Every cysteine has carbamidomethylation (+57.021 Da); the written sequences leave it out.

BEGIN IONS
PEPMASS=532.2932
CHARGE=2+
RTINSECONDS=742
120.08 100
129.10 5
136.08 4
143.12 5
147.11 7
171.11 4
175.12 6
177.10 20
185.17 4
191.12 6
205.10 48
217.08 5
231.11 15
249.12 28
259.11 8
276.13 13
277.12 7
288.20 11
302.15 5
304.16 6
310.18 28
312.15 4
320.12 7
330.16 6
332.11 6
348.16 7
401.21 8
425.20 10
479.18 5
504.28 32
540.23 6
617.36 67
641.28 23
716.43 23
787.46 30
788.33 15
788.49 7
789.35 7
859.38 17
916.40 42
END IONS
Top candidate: EFAVLSELR
Confidence in the match: secure
Modifications: none | Chemical formula: C48H78N12O15 | Calculated monoisotopic mass: 1062.5710 Da | Error: +0.8 ppm | Backbone bonds with an ion: 6 of 8 | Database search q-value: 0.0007 | Observed mass: 1062.572 Da | Residues whose order the peaks leave open: E1-F2, S6-E7
Fragment annotation:
175.12	y1
288.20	y2
504.28	y4
617.36	y5
716.43	y6
787.46	y7
277.12	b2
348.16	b3
259.11	b2-H2O
249.12	a2
143.12	internal AV-CO
171.11	internal AV
217.08	internal SE
312.15	internal LSE-H2O
330.16	internal LSE
120.08	imm(F)

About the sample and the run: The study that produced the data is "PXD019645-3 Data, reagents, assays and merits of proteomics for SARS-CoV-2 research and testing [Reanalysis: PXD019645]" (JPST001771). The sample: material: cells. Proteolytic enzyme: trypsin. The mass spectrometer used for acquisition was Orbitrap Fusion Lumos.